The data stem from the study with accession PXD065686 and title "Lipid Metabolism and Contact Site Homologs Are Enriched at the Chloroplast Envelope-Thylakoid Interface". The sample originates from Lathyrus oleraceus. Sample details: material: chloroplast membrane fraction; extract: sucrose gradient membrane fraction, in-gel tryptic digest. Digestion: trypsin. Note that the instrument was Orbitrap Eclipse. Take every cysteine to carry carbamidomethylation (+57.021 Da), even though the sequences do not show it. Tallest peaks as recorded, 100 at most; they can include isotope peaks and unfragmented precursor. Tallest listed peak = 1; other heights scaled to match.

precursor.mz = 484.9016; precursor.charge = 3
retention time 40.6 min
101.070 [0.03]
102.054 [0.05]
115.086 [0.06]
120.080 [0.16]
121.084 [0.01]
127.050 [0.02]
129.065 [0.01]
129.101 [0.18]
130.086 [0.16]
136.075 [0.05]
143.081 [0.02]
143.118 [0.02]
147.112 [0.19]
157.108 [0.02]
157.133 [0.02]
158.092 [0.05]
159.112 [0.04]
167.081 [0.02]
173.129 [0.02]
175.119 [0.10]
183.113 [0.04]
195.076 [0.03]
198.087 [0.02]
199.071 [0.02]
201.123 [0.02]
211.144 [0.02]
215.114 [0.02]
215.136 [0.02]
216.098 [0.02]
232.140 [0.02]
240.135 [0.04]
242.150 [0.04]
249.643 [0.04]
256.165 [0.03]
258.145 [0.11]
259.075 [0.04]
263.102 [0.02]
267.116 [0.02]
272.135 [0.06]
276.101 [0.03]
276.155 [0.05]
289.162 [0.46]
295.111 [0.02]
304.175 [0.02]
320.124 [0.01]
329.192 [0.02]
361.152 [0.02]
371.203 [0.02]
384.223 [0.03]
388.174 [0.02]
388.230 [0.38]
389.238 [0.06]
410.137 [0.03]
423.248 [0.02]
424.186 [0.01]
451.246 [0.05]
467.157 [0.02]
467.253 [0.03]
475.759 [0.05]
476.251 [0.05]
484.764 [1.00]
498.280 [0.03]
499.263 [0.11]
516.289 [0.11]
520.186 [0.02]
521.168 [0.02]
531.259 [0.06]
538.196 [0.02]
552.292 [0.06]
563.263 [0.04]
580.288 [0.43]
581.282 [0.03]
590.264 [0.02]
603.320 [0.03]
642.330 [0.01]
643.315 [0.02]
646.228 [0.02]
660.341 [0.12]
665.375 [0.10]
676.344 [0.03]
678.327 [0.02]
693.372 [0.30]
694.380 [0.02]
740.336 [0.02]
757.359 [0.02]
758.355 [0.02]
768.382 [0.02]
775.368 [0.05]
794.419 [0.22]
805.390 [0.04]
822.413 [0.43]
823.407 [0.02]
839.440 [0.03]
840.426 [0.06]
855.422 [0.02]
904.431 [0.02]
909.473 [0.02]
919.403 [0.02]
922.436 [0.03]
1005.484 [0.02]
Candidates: {"AAIQM[+15.9949]FDGSQVGGR": 0.99}
Chemical formula: C60H97N19O21S; Theoretical neutral mass: 1451.6827 Da; Precursor error: +0.2 ppm; Share of listed intensity explained: 32%; Cleavages seen: 12 of 13; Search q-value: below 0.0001; Observed mass: 1451.683 Da; Residues whose order the peaks leave open: none
Fragment assignments: [(101.070, "imm Q"), (115.086, "a2"), (120.080, "imm F"), (121.084, "imm F M+1"), (143.081, "b2"), (157.108, "y1-H2O"), (158.092, "y1-NH3"), (175.119, "y1"), (215.114, "y2-NH3"), (232.140, "y2"), (256.165, "b3"), (272.135, "y3-NH3"), (289.162, "y3"), (320.124, "FDG internal"), (371.203, "y4-NH3"), (384.223, "b4"), (388.230, "y4"), (410.137, "M[+15.9949]FD internal"), (467.157, "M[+15.9949]FDG internal"), (499.263, "y5-NH3"), (516.289, "y5"), (531.259, "b5"), (538.196, "QM[+15.9949]FD internal"), (590.264, "y11-H2O^2+"), (603.320, "y6"), (642.330, "y7-H2O"), (643.315, "y7-NH3"), (660.341, "y7"), (678.327, "b6"), (757.359, "y8-H2O"), (775.368, "y8"), (904.431, "y9-H2O"), (919.403, "b9-H2O"), (922.436, "y9")]
Probably co-isolated: RFFELEK, 2+, precursor 484.76. Ions: y1 147.112, y2 276.155, b2 304.175, y3 389.238, b3 451.246, b4 580.288, b5 693.372, b6 822.413